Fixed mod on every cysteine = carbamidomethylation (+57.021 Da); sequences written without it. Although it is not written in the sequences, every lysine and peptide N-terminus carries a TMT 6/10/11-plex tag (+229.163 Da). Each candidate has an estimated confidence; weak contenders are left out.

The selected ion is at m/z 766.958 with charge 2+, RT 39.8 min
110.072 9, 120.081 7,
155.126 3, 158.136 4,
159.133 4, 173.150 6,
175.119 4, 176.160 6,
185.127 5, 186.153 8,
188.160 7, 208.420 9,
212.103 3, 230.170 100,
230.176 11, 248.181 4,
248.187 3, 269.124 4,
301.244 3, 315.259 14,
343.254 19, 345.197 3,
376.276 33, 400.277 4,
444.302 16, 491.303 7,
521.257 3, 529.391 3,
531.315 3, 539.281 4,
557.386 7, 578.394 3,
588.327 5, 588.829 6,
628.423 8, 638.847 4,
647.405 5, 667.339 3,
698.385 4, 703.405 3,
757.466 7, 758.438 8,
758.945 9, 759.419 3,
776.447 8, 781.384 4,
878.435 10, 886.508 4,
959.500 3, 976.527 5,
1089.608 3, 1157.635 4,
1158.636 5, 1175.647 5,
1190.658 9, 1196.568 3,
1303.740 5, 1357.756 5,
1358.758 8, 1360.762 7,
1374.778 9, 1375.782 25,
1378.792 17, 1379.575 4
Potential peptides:
#1 LTIAEERDK	almost certain, 99%
Calculated monoisotopic mass: 1531.8976 Da; Explained intensity: 53%; Measured neutral mass: 1531.901 Da; Residues whose order the peaks leave open: none
Assigned peaks:
ion	m/z
cleaved tag	230.170
y1	376.276
b1	343.254
b2	444.302
a1	315.259
y8	1190.658
precursor-NH3++ isotope	758.945
b4	628.423
y4	776.447
precursor-NH3++	758.438
b3	557.386
b5	757.466
y2	491.303
y6	976.527
y3	647.405
b8 isotope	1158.636
b8	1157.635
b6	886.508
a3	529.391
y6-NH3	959.500
y7	1089.608
y4-NH3	759.419

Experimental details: Species sampled: Homo sapiens. Conditions of this sample: run type: fraction series; material: cells; fraction: 4. The protease here was trypsin. Spectra from Q Exactive HF, fragmentation method HCD.